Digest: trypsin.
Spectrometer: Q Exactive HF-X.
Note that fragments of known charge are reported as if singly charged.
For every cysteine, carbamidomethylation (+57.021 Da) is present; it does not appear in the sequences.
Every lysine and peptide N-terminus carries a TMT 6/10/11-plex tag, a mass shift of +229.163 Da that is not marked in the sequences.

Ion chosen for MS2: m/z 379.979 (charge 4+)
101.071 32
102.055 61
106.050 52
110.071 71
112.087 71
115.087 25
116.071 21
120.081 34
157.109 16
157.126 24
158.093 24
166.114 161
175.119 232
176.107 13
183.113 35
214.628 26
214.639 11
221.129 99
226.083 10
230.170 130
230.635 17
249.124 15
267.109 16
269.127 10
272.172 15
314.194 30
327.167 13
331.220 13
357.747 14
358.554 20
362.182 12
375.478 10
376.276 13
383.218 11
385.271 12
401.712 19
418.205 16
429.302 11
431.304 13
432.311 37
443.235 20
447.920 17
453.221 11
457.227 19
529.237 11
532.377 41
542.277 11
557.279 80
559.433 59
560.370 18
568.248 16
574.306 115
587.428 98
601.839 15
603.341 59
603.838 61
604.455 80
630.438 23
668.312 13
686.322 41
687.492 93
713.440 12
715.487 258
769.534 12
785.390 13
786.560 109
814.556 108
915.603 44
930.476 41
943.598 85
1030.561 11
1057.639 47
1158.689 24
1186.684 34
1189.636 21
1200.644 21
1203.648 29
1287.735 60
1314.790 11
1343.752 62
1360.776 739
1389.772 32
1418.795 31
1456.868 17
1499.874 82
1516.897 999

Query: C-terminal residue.
Arginine [R].

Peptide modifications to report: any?
The answer is no.

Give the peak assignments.
ion	m/z
y1 +R	175.119
y2 +R	331.220
y2++	166.114
y3++ +E	230.635
y4 +N	574.306
y6++ +VE	401.712
y7 +Q	930.476
b1 +K	587.428
b2 +Q	715.487
b3 +V	814.556
b4 +E	943.598
b5 +N	1057.639
b6 +E	1186.684
y1-H2O	157.109
y1-NH3	158.093
y2-NH3	314.194
y3-NH3	443.235
y4-NH3	557.279
y5-NH3	686.322
y6-NH3	785.390
y7-NH3++	457.227
a1	559.433
a2	687.492
a3	786.560
a4	915.603
a6	1158.689
precursor-H2O++++	375.478
precursor	1516.897
int. ENER	529.237
imm(Q)	101.071
imm(E)	102.055
imm(R-NH3)	112.087
intact tag	230.170

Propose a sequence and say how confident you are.
KQVENERR
Est. probability: 0.99

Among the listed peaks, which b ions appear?
b1, b2, b3, b4, b5 and b6.

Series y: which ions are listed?
y1, y2, y3, y4, y6 and y7.

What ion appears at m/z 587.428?
The signal at m/z 587.428 is annotated b1: the first residue (K), charge 1+.